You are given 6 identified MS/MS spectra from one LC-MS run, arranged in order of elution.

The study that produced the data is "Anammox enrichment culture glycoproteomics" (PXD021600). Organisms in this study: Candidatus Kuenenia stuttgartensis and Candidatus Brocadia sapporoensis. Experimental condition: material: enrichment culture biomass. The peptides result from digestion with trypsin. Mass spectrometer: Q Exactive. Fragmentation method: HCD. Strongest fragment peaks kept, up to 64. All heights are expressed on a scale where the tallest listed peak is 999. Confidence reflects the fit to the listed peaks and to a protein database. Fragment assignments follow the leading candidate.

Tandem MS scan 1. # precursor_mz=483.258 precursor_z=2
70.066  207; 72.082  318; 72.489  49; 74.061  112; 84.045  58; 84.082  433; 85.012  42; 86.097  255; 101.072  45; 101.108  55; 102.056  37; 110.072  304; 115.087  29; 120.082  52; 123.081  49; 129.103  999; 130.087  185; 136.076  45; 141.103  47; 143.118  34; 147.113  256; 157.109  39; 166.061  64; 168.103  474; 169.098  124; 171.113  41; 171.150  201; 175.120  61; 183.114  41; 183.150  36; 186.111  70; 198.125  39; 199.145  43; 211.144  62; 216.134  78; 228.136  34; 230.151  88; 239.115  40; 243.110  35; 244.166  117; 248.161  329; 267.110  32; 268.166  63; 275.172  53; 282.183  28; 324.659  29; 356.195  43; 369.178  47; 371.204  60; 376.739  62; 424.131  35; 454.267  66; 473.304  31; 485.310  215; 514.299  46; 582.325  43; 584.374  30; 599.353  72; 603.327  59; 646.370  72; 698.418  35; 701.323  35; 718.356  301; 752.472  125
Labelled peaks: 147.113 = y1+ | 248.161 = y2+ | 603.327 = b5+ | 718.356 = b6+ | 129.103 = y1-H2O+ | 130.087 = y1-NH3+ | 230.151 = y2-H2O+ | 701.323 = b6-NH3+ | 74.061 = imm. T | 84.045 = imm. E-H2O | 84.082 = imm. K-NH3 | 86.097 = imm. L/I | 101.108 = imm. K | 102.056 = imm. E | 120.082 = imm. F
Suggested sequence: RGFIEDTK, probability 90%

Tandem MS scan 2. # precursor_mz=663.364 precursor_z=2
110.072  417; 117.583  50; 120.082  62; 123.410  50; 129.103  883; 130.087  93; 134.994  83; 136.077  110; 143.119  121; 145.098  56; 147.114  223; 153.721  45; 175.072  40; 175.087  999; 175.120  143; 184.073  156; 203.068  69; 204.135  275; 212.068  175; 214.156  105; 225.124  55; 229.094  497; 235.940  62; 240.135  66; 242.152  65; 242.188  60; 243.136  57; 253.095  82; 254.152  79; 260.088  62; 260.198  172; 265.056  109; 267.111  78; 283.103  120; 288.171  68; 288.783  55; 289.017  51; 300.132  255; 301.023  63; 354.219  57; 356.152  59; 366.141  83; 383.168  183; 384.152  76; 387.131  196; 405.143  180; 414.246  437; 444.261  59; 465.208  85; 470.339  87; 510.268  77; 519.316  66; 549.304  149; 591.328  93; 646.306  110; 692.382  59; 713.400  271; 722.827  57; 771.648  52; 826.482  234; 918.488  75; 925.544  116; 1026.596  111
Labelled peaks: 147.114 = y1+ | 204.135 = y2+ | 519.316 = y5+ | 713.400 = y7+ | 826.482 = y8+ | 925.544 = y9+ | 1026.596 = y10+ | 229.094 = b2+ | 300.132 = b3+ | 129.103 = y1-H2O+ | 130.087 = y1-NH3+ | 212.068 = b2-NH3+ | 283.103 = b3-NH3+ | 383.168 = b4-H2O+ | 384.152 = b4-NH3+ | 110.072 = imm. H
Suggested sequence: NNATVIGHTTIGK, probability 99%

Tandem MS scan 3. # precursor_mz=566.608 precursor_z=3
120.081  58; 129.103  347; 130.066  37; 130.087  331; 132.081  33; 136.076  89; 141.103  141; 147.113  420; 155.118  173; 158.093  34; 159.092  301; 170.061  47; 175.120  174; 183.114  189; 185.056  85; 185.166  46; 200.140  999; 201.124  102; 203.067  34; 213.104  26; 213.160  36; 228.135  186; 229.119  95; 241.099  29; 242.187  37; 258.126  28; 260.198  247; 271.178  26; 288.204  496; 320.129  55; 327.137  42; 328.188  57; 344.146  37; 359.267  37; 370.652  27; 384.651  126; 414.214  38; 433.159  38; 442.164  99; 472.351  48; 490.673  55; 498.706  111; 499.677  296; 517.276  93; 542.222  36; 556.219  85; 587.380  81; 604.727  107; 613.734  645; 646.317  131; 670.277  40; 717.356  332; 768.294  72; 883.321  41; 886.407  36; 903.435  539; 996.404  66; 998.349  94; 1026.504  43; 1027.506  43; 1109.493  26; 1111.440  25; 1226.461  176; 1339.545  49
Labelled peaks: 147.113 = y1+ | 260.198 = y2+ | 359.267 = y3+ | 472.351 = y4+ | 587.380 = y5+ | 320.129 = b5++ | 768.294 = b6+ | 384.651 = b6++ | 883.321 = b7+ | 442.164 = b7++ | 998.349 = b8+ | 499.677 = b8++ | 1111.440 = b9+ | 556.219 = b9++ | 1226.461 = b10+ | 613.734 = b10++ | 1339.545 = b11+ | 670.277 = b11++ | 129.103 = y1-H2O+ | 130.087 = y1-NH3+ | 242.187 = y2-H2O+ | 433.159 = b7-H2O++ | 490.673 = b8-H2O++ | 604.727 = b10-H2O++ | 203.067 = a2+ | 328.188 = DLV internal | 344.146 = DDI internal
Suggested sequence: DDHRDEDDIDLVIK, probability 99%

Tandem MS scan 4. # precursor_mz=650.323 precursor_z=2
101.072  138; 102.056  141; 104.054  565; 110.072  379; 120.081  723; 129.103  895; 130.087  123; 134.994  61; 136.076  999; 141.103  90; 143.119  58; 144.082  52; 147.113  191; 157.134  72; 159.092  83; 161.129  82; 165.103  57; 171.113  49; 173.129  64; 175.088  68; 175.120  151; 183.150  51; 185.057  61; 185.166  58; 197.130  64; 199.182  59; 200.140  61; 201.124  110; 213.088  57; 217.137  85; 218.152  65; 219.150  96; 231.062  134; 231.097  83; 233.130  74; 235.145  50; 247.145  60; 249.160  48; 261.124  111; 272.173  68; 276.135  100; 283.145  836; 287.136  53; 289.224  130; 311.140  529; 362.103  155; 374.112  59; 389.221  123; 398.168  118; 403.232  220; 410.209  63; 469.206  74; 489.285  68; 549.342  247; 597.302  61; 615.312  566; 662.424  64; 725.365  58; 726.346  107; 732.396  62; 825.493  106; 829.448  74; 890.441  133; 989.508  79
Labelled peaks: 147.113 = y1+ | 218.152 = y2+ | 403.232 = y4+ | 615.312 = y6+ | 890.441 = y8+ | 989.508 = y9+ | 311.140 = b2+ | 410.209 = b3+ | 129.103 = y1-H2O+ | 130.087 = y1-NH3+ | 200.140 = y2-H2O+ | 201.124 = y2-NH3+ | 597.302 = y6-H2O+ | 725.365 = y7-H2O+ | 726.346 = y7-NH3+ | 283.145 = a2+ | 213.088 = PD internal | 219.150 = VF-CO internal | 247.145 = VF internal | 276.135 = FQ internal | 398.168 = QPDG internal | 469.206 = PDGQA internal | 101.072 = imm. Q | 120.081 = imm. F | 136.076 = imm. Y
Suggested sequence: FYVFQPDGQAK, probability 99%

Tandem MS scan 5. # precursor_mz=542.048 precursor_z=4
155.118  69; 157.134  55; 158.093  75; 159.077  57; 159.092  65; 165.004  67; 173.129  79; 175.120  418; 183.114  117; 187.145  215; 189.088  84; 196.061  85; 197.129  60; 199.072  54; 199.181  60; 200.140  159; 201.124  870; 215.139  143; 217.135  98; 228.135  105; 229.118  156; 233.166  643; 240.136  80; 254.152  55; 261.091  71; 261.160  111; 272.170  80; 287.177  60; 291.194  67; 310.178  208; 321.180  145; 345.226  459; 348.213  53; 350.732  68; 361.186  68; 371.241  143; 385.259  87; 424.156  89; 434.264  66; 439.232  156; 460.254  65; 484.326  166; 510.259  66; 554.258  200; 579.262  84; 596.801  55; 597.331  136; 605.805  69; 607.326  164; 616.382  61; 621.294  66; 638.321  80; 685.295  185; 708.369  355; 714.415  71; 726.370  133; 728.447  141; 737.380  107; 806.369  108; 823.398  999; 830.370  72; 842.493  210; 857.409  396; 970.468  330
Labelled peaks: 310.178 = y2+ | 510.259 = y4+ | 638.321 = y5+ | 737.380 = y6+ | 361.186 = y9+++ | 605.805 = y10++ | 215.139 = b2+ | 371.241 = b3+ | 484.326 = b4+ | 291.194 = b5++ | 728.447 = b6+ | 842.493 = b7+ | 621.294 = y5-NH3+ | 596.801 = y10-H2O++ | 197.129 = b2-H2O+ | 187.145 = a2+
Suggested sequence: TLRLPFNIESEKVQAEYK, probability 99%

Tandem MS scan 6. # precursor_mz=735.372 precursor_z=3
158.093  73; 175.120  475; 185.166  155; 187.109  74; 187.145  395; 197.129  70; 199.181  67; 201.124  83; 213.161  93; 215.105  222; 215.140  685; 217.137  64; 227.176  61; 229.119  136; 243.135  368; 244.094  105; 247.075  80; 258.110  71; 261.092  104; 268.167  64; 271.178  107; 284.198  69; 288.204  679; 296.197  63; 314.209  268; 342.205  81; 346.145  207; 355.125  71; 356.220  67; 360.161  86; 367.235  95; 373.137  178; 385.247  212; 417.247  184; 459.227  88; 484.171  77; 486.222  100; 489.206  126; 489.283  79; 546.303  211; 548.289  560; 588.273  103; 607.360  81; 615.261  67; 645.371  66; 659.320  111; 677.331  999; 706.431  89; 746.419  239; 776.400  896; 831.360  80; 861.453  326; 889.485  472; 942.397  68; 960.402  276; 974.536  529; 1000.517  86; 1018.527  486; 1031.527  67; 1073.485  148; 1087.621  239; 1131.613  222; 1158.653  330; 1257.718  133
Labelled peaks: 175.120 = y1+ | 288.204 = y2+ | 417.247 = y3+ | 548.289 = y4+ | 677.331 = y5+ | 776.400 = y6+ | 889.485 = y7+ | 1018.527 = y8+ | 1131.613 = y9+ | 215.105 = b2+ | 346.145 = b3+ | 459.227 = b4+ | 588.273 = b5+ | 831.360 = b7+ | 960.402 = b8+ | 1073.485 = b9+ | 158.093 = y1-NH3+ | 271.178 = y2-NH3+ | 659.320 = y5-H2O+ | 1000.517 = y8-H2O+ | 942.397 = b8-H2O+ | 187.109 = a2+ | 185.166 = LV-CO internal | 199.181 = LL-CO internal | 201.124 = VE-CO internal | 213.161 = LV internal | 215.140 = LE-CO internal | 227.176 = LL internal | 229.119 = VE internal | 243.135 = LE internal | 244.094 = DQ internal | 247.075 = DM internal | 258.110 = QE internal | 261.092 = EM internal | 342.205 = ELV internal | 355.125 = EDQ-H2O internal | 356.220 = ELL internal | 360.161 = DML internal | 373.137 = EDQ internal | 486.222 = LEDQ internal | 489.206 = DMLE internal
Suggested sequence: VDMLEDQELLELVEMEIR, probability 99%